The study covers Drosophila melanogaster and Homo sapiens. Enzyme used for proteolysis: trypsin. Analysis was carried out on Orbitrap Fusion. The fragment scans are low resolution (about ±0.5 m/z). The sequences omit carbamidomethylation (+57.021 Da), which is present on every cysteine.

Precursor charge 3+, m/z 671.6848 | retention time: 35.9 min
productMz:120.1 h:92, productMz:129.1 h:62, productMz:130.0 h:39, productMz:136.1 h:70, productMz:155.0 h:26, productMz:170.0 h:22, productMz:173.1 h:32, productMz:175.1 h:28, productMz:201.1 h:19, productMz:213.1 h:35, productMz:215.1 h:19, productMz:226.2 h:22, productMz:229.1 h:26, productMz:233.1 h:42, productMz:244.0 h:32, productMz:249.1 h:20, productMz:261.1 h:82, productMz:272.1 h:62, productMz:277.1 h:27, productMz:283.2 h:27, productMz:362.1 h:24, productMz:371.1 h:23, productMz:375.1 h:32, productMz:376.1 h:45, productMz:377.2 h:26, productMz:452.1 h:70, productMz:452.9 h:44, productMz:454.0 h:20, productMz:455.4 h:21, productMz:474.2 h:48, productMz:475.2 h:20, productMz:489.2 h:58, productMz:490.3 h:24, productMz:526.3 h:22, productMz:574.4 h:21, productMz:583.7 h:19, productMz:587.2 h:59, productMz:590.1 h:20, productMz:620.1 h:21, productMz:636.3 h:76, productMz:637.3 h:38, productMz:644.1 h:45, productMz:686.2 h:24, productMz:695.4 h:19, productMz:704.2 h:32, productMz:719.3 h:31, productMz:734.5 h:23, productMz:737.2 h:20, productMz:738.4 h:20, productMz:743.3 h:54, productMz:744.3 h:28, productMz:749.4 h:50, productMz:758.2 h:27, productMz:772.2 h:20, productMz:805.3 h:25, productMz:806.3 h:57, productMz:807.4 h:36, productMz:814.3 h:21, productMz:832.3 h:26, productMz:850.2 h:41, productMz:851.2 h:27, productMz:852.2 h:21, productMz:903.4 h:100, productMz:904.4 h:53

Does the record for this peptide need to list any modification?
None.

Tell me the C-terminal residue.
K = lysine.

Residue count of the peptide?
The peptide is 17 residues long.

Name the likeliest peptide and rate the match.
FLTPDYIMEPGIFTQLK
Probability: 0.99

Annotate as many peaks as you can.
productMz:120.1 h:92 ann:immonium F, productMz:129.1 h:62 ann:y1-H2O, productMz:130.0 h:39 ann:?, productMz:136.1 h:70 ann:immonium Y, productMz:155.0 h:26 ann:?, productMz:170.0 h:22 ann:?, productMz:173.1 h:32 ann:?, productMz:175.1 h:28 ann:?, productMz:201.1 h:19 ann:?, productMz:213.1 h:35 ann:?, productMz:215.1 h:19 ann:?, productMz:226.2 h:22 ann:?, productMz:229.1 h:26 ann:?, productMz:233.1 h:42 ann:a2, productMz:244.0 h:32 ann:?, productMz:249.1 h:20 ann:?, productMz:261.1 h:82 ann:b2, productMz:272.1 h:62 ann:?, productMz:277.1 h:27 ann:?, productMz:283.2 h:27 ann:?, productMz:362.1 h:24 ann:b3, productMz:371.1 h:23 ann:y3-NH3, productMz:375.1 h:32 ann:y6++, productMz:376.1 h:45 ann:?, productMz:377.2 h:26 ann:?, productMz:452.1 h:70 ann:y8++, productMz:452.9 h:44 ann:?, productMz:454.0 h:20 ann:?, productMz:455.4 h:21 ann:?, productMz:474.2 h:48 ann:?, productMz:475.2 h:20 ann:?, productMz:489.2 h:58 ann:y4, productMz:490.3 h:24 ann:y4 isotope, productMz:526.3 h:22 ann:?, productMz:574.4 h:21 ann:?, productMz:583.7 h:19 ann:?, productMz:587.2 h:59 ann:?, productMz:590.1 h:20 ann:?, productMz:620.1 h:21 ann:?, productMz:636.3 h:76 ann:y5, productMz:637.3 h:38 ann:y5 isotope, productMz:644.1 h:45 ann:?, productMz:686.2 h:24 ann:?, productMz:695.4 h:19 ann:?, productMz:704.2 h:32 ann:?, productMz:719.3 h:31 ann:b6-H2O, productMz:734.5 h:23 ann:?, productMz:737.2 h:20 ann:b6, productMz:738.4 h:20 ann:?, productMz:743.3 h:54 ann:?, productMz:744.3 h:28 ann:?, productMz:749.4 h:50 ann:y6, productMz:758.2 h:27 ann:?, productMz:772.2 h:20 ann:?, productMz:805.3 h:25 ann:?, productMz:806.3 h:57 ann:y7, productMz:807.4 h:36 ann:y7 isotope, productMz:814.3 h:21 ann:?, productMz:832.3 h:26 ann:b7-H2O, productMz:850.2 h:41 ann:?, productMz:851.2 h:27 ann:?, productMz:852.2 h:21 ann:?, productMz:903.4 h:100 ann:y8, productMz:904.4 h:53 ann:y8 isotope